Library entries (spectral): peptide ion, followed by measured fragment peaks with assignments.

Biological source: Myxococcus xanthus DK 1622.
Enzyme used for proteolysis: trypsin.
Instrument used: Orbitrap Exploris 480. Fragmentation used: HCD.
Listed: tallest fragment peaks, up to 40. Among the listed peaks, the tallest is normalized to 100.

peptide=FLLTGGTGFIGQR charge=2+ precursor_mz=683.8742
258.146, 11 | 261.160, 85 "b2" | 268.166, 10 | 274.119, 13 | 331.177, 22 | 360.193, 14 |
374.246, 10 "b3" | 377.220, 11 | 387.203, 10 | 405.214, 16 | 429.089, 9 | 473.282, 10 "y4" |
490.307, 7 | 544.797, 12 "y11-H2O++" | 554.327, 8 | 558.325, 8 | 605.302, 9 | 611.353, 10 |
612.355, 12 | 615.345, 22 | 643.320, 10 | 677.375, 17 "y6" | 702.379, 38 | 711.417, 8 |
734.351, 7 | 756.399, 10 | 778.419, 11 "y7" | 835.434, 24 "y8" | 849.447, 60 | 892.464, 73 "y9" |
962.531, 26 | 975.489, 8 "y10-H2O" | 984.533, 7 | 985.533, 11 | 993.510, 100 "y10" | 1080.506, 9 |
1098.628, 10 | 1106.597, 51 "y11" | 1109.599, 7 | 1253.655, 11
Estimated confidence: secure, 99%

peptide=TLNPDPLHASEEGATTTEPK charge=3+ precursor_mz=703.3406
329.182, 20 "b3" | 354.167, 14 | 372.176, 25 | 373.175, 9 | 471.244, 11 "b9-H2O++" | 539.269, 17 |
560.283, 9 "internal PDPLH" | 567.258, 13 | 567.761, 15 | 575.306, 9 "y5" | 581.803, 21 | 593.950, 12 "y17+++" |
611.275, 8 | 620.951, 10 | 632.304, 10 | 676.353, 14 "y6" | 679.316, 15 "y13++" | 693.859, 41 |
694.360, 42 | 775.376, 8 "y15-H2O++" | 784.383, 68 "y15++" | 792.384, 12 | 804.413, 18 "y8" | 834.413, 23 |
835.417, 37 | 841.895, 14 "y16++" | 860.441, 9 | 890.425, 100 "y17++" | 933.473, 31 | 934.482, 52 |
938.935, 18 "y18-NH3++" | 947.444, 77 "y18++" | 1030.530, 9 | 1032.548, 12 | 1033.550, 23 | 1133.514, 8 |
1149.528, 20 "y11" | 1162.596, 27 | 1220.563, 26 "y12" | 1357.624, 12 "y13"
Estimated confidence: secure, 99%

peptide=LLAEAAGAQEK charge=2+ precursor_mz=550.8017
257.125, 1 "internal GAQ" | 258.109, 1 "internal QE" | 258.145, 2 "y2-H2O" | 272.124, 7 "internal AEA" | 276.156, 3 "y2" | 298.213, 10 "b3" |
306.159, 2 | 314.171, 4 "internal LAE" | 343.162, 2 "internal AEAA" | 382.173, 1 | 385.209, 4 "internal LAEA" | 387.188, 3 "y3-NH3" |
399.262, 2 "a4" | 404.215, 4 "y3" | 427.255, 3 "b4" | 453.272, 1 | 456.245, 3 | 470.298, 1 "a5" |
471.222, 1 | 475.252, 4 "y4" | 498.296, 2 "b5" | 504.282, 2 | 528.237, 1 | 532.273, 20 "y5" |
541.787, 3 | 542.282, 2 | 603.310, 26 "y6" | 652.355, 3 | 652.858, 4 | 653.362, 4 |
674.347, 38 "y7" | 728.319, 2 | 785.379, 4 "y8-H2O" | 803.389, 29 "y8" | 838.405, 2 | 856.416, 2 "y9-H2O" |
857.408, 2 "y9-NH3" | 874.259, 2 | 874.427, 100 "y9" | 987.511, 10 "y10"
Estimated confidence: secure, 99%

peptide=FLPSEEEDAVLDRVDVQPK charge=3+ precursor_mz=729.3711
261.160, 11 "b2" | 296.124, 3 "internal PSE-H2O" | 314.134, 3 "internal PSE" | 355.196, 2 "y3-NH3" | 372.223, 1 "y3" | 421.249, 2 "y7++" |
443.175, 3 "internal PSEE" | 471.293, 8 "y4" | 572.218, 2 "internal PSEEE" | 620.355, 5 "y11++" | 636.651, 4 | 642.653, 100 "y17+++" |
643.222, 1 | 677.869, 4 "y12++" | 680.350, 3 "y18+++" | 687.247, 3 "internal PSEEED" | 742.392, 5 "y13++" | 758.289, 1 |
777.868, 2 | 806.913, 8 "y14++" | 841.491, 2 "y7" | 841.895, 5 | 842.380, 3 | 862.425, 2 "y15-H2O++" |
871.435, 13 "y15++" | 905.942, 2 "y16-H2O++" | 914.951, 24 "y16++" | 919.945, 2 | 954.473, 2 "y17-H2O++" | 954.972, 3 "y17-NH3++" |
963.476, 55 "y17++" | 980.954, 3 | 1069.592, 2 "y9" | 1239.705, 2 "y11" | 1240.669, 1 | 1358.593, 1 |
1455.663, 4 | 1554.733, 2 | 1585.734, 2 | 1682.794, 7
Estimated confidence: secure, 99%